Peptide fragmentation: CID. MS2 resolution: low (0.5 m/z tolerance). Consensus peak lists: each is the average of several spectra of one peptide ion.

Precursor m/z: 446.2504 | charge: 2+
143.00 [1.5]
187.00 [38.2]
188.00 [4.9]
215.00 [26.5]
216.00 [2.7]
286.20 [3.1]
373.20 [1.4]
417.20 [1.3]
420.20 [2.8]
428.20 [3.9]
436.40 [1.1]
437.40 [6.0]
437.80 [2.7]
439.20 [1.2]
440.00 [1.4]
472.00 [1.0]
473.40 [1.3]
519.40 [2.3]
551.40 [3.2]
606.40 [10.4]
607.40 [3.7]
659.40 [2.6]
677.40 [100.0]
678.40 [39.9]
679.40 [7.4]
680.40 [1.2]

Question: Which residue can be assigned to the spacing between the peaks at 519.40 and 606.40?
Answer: A difference of 87.00 is observed; it matches serine (S), residue mass 87.03.

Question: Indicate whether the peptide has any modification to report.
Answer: The answer is no.

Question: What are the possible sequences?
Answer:
#1 TIASVWSK | 98%

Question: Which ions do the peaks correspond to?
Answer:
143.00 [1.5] none
187.00 [38.2] a2+
188.00 [4.9] none
215.00 [26.5] b2+
216.00 [2.7] none
286.20 [3.1] b3+
373.20 [1.4] b4+
417.20 [1.3] none
420.20 [2.8] y3+
428.20 [3.9] none
436.40 [1.1] none
437.40 [6.0] precursor-H2O++
437.80 [2.7] none
439.20 [1.2] none
440.00 [1.4] none
472.00 [1.0] none
473.40 [1.3] none
519.40 [2.3] y4+
551.40 [3.2] none
606.40 [10.4] y5+
607.40 [3.7] y5+ 13C
659.40 [2.6] y6-H2O+
677.40 [100.0] y6+
678.40 [39.9] y6+ 13C
679.40 [7.4] none
680.40 [1.2] none

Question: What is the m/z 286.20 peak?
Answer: Peak at m/z 286.20, assigned b3+: the first 3 residues (TIA), charge 1+.

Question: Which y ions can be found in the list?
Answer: y3, y4, y5 and y6.

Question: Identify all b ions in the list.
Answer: b2, b3 and b4.

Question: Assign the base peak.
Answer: The ion y6+ accounts for m/z 677.40: the last 6 residues (ASVWSK), charge 1+.